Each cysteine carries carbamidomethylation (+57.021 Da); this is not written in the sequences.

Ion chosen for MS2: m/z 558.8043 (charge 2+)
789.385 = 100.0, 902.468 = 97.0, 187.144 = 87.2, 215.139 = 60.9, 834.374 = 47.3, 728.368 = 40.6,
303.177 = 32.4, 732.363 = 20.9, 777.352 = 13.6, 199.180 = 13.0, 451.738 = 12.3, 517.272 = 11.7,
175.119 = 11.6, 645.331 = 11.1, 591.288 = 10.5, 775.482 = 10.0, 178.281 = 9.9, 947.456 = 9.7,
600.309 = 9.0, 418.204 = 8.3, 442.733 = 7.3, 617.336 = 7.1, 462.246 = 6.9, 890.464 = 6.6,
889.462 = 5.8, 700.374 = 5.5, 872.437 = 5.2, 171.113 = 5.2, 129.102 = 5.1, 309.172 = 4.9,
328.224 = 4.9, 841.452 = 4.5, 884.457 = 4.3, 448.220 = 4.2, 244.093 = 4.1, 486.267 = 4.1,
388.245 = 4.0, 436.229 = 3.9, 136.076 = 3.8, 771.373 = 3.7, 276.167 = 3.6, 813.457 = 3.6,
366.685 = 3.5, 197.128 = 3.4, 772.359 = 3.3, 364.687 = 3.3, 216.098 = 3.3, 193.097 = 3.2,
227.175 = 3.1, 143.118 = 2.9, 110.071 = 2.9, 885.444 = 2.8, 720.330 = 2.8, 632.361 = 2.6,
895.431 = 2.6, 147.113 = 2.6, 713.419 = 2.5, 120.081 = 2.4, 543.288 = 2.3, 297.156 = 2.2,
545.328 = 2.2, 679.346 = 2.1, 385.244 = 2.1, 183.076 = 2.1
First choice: TLLGSQVDQR
P(correct): 99%
Monoisotopic mass: 1115.5935 Da | Mass error: +0.5 ppm | Intensity explained: 66% | From protein: TBC1 domain family member 2B (TBC1D2B, Q9UPU7) | Measured neutral mass: 1115.594 Da | Residues whose order the peaks leave open: T1-L2
Peak annotations: 175.12 [y1], 303.18 [y2], 418.20 [y3], 517.27 [y4], 645.33 [y5], 732.36 [y6], 366.69 [y6++], 789.39 [y7], 902.47 [y8], 451.74 [y8++], 215.14 [b2], 328.22 [b3], 385.24 [b4], 771.37 [y7-H2O], 772.36 [y7-NH3], 884.46 [y8-H2O], 885.44 [y8-NH3], 442.73 [y8-H2O++], 197.13 [b2-H2O], 187.14 [a2], 143.12 [internal LG-CO], 171.11 [internal LG], 199.18 [internal LL-CO], 216.10 [internal SQ], 227.18 [internal LL], 244.09 [internal DQ]

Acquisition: The sample was obtained from Homo sapiens. Sample conditions: strain: U2OS; material: cells; genotype: overexpression of TMEM55B-GFP; extract: GFP immunoprecipitation, gel bands. Digestion: trypsin. Fragmentation: HCD; instrument: Orbitrap Fusion Lumos.